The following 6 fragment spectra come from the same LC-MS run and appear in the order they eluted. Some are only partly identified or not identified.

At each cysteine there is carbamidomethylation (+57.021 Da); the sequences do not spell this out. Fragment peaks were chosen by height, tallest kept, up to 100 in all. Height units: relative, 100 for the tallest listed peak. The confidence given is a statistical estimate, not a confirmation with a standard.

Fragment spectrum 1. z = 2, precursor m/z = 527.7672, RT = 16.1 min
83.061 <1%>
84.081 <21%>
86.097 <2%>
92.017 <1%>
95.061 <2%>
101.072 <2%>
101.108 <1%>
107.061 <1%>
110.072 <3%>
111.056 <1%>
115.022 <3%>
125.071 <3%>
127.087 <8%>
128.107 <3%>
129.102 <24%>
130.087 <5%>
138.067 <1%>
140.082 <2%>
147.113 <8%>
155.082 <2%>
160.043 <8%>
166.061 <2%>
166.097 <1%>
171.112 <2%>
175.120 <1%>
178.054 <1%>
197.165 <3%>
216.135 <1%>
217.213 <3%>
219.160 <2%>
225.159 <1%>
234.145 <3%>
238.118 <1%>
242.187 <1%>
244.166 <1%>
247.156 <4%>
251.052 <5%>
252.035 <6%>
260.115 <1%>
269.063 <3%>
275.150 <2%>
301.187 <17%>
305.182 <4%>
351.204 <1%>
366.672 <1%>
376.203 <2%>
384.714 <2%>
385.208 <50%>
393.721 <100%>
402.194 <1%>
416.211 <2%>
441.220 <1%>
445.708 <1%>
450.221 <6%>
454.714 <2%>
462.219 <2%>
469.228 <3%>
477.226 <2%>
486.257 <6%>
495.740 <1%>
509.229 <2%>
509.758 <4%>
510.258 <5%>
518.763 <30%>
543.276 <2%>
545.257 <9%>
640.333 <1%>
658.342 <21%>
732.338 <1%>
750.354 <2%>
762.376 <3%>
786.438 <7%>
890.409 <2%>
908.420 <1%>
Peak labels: {"immonium K-NH3": 84.08, "immonium L/I": 86.10, "immonium K": 101.11, "immonium H": 110.07, "a1": 128.11, "y1-H2O": 129.10, "y1-NH3": 130.09, "y1": 147.11, "y2-H2O": 216.14, "y2": 234.15, "b2-H2O": 275.15, "y3": 305.18, "b6-H2O++": 366.67, "y4-H2O": 402.19, "y8-H2O++": 441.22, "b8-H2O++": 445.71, "y8++": 450.22, "b8++": 454.71, "y5": 477.23, "p-H2O++": 518.76, "b6-H2O": 732.34, "b6": 750.35, "y7": 762.38, "b8-H2O": 890.41, "b8": 908.42}
Interpretation: [Acetyl]-LHERGDASK (prob. 75%) or anything else (prob. 25%)

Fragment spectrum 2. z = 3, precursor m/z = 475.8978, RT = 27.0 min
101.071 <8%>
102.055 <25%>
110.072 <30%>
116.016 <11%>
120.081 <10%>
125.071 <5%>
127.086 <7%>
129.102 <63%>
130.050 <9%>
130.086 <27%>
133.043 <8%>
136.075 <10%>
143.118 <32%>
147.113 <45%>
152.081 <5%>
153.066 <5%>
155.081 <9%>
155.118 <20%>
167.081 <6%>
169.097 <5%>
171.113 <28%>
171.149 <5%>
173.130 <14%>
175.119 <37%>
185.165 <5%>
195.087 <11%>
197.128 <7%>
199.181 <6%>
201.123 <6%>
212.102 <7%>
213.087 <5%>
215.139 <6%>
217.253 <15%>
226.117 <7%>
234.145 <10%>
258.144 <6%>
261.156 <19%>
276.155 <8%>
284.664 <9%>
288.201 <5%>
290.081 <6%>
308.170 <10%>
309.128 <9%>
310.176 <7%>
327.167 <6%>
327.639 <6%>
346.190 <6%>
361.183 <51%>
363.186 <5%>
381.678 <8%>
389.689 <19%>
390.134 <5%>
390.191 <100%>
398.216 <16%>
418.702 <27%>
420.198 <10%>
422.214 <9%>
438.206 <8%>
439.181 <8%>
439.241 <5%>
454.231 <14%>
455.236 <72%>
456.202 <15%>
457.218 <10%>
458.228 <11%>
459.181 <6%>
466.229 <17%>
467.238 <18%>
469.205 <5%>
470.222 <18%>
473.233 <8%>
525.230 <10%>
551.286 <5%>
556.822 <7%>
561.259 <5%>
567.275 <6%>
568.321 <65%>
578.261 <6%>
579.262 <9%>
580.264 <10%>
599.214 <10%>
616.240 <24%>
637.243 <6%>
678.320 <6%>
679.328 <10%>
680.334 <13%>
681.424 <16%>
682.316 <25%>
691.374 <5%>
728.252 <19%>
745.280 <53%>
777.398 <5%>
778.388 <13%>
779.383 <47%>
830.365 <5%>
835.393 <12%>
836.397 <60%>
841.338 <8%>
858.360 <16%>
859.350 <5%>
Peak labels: {"immonium E": 102.06, "immonium H": 110.07, "y1-H2O": 129.10, "y1-NH3": 130.09, "immonium C(cam)": 133.04, "y1": 147.11, "b3-H2O++": 155.08, "b1": 155.12, "y2": 261.16, "y5-NH3++": 276.16, "y5++": 284.66, "internal LGH": 308.17, "internal GHN": 309.13, "b3": 327.17, "y3": 398.22, "internal LGHN": 422.21, "b4-NH3": 439.18, "y4": 455.24, "p-NH3+++": 470.22, "y5-NH3": 551.29, "y5": 568.32, "b5-NH3": 599.21, "b5": 616.24, "b6-NH3": 728.25, "b6": 745.28, "b7-NH3": 841.34, "b7": 858.36}
Interpretation: [Delta:H(2)C(2)]-KGDECELLGHNK (prob. 80%) or anything else (prob. 20%)

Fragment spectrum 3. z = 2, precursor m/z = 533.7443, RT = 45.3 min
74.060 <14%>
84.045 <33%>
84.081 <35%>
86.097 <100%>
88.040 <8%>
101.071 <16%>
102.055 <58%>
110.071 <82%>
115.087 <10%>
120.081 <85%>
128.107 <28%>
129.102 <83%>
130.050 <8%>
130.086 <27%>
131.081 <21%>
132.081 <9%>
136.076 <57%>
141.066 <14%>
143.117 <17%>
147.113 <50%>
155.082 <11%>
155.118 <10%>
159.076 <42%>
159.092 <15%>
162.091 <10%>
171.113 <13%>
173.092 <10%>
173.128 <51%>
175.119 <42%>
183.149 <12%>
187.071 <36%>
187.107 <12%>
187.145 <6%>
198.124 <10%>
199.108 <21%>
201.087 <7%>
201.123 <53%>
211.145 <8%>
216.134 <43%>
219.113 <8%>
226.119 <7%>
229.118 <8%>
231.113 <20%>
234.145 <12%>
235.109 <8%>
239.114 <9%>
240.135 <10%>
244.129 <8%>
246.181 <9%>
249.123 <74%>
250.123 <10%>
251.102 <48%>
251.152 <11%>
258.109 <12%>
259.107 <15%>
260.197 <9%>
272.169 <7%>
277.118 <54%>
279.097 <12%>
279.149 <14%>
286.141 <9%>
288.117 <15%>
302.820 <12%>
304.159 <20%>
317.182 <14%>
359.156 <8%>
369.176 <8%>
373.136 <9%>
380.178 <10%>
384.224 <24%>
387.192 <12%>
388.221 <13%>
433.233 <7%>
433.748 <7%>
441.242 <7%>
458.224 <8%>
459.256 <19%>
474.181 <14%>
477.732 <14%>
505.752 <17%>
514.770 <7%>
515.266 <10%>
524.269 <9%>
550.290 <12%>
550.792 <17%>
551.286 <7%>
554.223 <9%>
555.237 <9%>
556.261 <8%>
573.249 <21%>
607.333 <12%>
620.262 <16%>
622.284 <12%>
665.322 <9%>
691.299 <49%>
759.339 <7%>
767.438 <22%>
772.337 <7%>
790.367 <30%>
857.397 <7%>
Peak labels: {"immonium E-H2O": 84.05, "immonium D": 88.04, "a1": 102.06, "immonium F": 120.08, "b1": 130.05, "y1": 175.12, "a2": 249.12, "b2-H2O": 259.11, "b2": 277.12, "y2": 304.16, "y5": 620.26, "y6": 691.30, "y7": 790.37}
Interpretation: [Acetyl]-SFVASNDER (prob. 70%) or anything else (prob. 30%)

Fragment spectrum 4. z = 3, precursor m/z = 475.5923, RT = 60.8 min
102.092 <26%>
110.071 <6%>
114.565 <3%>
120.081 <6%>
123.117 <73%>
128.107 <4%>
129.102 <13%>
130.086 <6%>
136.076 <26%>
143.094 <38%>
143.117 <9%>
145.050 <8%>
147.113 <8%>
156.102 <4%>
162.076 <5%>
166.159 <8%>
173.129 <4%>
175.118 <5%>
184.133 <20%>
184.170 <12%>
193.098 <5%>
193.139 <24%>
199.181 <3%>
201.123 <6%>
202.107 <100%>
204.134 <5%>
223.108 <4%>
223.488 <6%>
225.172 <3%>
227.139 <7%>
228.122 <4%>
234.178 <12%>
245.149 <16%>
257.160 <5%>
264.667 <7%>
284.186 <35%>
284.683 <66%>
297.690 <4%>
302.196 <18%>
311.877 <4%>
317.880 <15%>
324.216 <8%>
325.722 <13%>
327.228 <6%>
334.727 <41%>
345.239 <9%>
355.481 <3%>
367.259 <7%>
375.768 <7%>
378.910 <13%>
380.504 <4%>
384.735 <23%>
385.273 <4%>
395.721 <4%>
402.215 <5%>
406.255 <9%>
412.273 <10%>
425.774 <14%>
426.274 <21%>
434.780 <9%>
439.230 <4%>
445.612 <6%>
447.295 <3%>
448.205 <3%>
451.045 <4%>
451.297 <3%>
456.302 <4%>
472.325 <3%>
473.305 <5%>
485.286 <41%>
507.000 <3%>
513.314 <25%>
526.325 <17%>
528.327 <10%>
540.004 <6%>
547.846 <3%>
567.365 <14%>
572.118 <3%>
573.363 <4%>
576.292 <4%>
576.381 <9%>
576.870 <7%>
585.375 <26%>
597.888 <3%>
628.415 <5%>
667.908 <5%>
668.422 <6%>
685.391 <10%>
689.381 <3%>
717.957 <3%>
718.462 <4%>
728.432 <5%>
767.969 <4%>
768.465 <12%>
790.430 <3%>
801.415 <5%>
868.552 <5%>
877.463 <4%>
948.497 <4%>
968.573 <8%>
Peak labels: {"y1-H2O": 129.10, "y1-NH3": 130.09, "immonium Y": 136.08, "y1": 147.11, "y2": 204.13, "a2": 223.11, "y7++": 395.72, "y8++": 439.23, "y4": 448.21, "y5": 576.29, "y6": 689.38, "y7": 790.43, "y8": 877.46, "y9": 948.50}
Interpretation: YSILASTLKDEGK (prob. 85%) or anything else (prob. 15%)
Elemental formula: C63H105N15O22; Peptide ends: one end was not made by the enzyme; Stretches of unproven order: Y1-L4, D10-E11

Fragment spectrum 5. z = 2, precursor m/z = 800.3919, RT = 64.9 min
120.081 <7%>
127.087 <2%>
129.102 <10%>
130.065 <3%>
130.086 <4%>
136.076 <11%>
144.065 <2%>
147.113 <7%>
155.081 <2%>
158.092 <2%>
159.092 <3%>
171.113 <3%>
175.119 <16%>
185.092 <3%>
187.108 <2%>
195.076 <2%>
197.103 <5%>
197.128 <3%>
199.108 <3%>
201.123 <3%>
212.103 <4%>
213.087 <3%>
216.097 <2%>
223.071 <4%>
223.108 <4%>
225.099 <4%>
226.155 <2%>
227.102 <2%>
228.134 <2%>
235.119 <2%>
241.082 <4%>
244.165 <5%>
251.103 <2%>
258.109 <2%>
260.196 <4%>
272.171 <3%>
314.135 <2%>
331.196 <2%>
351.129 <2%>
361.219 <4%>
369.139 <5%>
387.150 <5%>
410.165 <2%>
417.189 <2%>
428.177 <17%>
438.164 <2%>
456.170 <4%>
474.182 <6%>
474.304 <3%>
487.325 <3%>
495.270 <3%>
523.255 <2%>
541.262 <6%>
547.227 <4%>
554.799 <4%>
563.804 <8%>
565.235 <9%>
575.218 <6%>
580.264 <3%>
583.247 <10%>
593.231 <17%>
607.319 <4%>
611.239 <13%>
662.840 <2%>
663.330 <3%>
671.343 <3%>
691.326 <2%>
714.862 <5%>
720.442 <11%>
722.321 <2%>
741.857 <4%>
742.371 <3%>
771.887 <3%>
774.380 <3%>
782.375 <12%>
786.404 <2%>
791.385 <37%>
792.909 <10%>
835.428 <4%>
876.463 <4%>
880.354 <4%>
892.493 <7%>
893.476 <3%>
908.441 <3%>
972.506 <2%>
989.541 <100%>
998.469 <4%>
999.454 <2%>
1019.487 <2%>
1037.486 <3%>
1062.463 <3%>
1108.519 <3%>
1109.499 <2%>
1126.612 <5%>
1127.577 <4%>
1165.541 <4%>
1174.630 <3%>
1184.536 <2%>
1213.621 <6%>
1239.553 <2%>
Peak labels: {"immonium F": 120.08, "internal PG-CO": 127.09, "a1": 144.07, "internal PG": 155.08, "y1-NH3": 158.09, "y1": 175.12, "internal SV": 187.11, "internal SH-CO": 197.10, "internal LS": 201.12, "internal SQ": 216.10, "internal SH": 225.10, "internal HP": 235.12, "b2-H2O": 241.08, "y3": 361.22, "b3-H2O": 369.14, "b3": 387.15, "b4-H2O": 456.17, "b4": 474.18, "y4": 474.30, "y9++": 495.27, "y10-H2O++": 554.80, "y10++": 563.80, "a5": 583.25, "b5-H2O": 593.23, "y11++": 607.32, "b5": 611.24, "y12-NH3++": 662.84, "y12++": 671.34, "y13++": 714.86, "y6": 720.44, "p-H2O++": 791.39, "b8": 880.35, "y8": 892.49, "y9-NH3": 972.51, "y9": 989.54, "y10": 1126.61, "y11": 1213.62, "b11": 1239.55}
Interpretation: [Acetyl]-ESQSHPGDFVLSVR (prob. 85%) or anything else (prob. 15%)
Elemental formula: C69H106N20O24; Stretches of unproven order: G7-D8, F9-V10, S12-V13

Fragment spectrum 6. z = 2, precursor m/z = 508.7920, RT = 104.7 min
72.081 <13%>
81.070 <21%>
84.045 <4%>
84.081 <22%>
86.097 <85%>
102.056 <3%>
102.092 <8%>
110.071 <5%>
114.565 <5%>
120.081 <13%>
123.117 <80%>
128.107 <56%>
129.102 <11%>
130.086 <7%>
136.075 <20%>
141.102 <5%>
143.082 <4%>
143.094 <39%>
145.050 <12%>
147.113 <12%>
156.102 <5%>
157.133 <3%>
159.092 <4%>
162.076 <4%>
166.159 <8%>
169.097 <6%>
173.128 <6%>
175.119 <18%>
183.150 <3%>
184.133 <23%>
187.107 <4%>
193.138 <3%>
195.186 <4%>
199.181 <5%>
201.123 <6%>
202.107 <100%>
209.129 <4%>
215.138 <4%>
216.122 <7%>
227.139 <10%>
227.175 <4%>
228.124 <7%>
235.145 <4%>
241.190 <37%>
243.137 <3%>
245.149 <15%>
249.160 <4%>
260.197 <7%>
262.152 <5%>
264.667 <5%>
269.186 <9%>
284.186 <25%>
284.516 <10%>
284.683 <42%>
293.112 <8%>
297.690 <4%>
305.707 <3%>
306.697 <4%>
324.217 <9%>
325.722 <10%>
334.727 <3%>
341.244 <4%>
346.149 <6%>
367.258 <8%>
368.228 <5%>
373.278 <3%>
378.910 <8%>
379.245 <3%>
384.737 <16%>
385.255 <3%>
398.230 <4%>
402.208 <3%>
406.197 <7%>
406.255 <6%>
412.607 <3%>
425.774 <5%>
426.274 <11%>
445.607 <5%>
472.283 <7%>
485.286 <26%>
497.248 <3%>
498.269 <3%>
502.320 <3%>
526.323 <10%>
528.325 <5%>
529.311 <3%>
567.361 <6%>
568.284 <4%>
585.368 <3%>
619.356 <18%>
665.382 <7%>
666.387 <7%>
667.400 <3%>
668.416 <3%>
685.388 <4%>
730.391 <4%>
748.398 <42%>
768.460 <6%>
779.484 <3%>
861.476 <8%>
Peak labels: {"immonium E-H2O": 84.05, "immonium L/I": 86.10, "immonium E": 102.06, "immonium F": 120.08, "a1": 128.11, "b1": 156.10, "y1": 175.12, "a2": 241.19, "b2": 269.19, "y3-NH3": 368.23, "y3": 385.26, "b3": 398.23, "y4": 472.28, "y5": 619.36, "y6-H2O": 730.39, "y6": 748.40, "y7": 861.48}
Interpretation: [Acetyl]-LIEFSPLR (prob. 70%) or anything else (prob. 30%)

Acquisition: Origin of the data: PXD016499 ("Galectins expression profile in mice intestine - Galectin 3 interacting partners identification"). Species of origin: Mus musculus. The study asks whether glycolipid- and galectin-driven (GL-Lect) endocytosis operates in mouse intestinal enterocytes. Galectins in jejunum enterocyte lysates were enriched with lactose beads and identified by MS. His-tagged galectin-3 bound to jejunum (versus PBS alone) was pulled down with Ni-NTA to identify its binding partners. Experimental condition: strain: C57BL/6; material: jejunum enterocytes. Protein cleavage by trypsin. Fragmentation type: HCD.